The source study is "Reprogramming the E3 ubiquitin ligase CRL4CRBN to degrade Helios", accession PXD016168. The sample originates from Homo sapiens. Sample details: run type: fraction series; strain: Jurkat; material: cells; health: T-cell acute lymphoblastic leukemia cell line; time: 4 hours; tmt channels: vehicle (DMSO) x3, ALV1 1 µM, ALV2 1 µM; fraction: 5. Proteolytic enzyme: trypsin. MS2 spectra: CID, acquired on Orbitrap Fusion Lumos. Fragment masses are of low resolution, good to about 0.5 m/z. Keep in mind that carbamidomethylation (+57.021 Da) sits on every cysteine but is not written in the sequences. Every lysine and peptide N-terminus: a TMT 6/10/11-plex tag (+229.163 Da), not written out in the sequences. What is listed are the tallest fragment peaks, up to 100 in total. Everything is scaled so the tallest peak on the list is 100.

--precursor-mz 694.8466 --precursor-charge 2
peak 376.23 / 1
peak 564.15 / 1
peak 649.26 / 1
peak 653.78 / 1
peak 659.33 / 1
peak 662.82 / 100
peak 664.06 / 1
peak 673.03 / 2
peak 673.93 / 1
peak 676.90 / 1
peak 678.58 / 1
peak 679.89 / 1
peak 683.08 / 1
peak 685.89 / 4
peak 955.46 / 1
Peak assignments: 685.89 -> precursor-H2O++
Best candidate: GM(ox)GLGFTSSMR [weak, 60%]; else something else [weak, 40%]
Precursor neutral mass: 1387.679 Da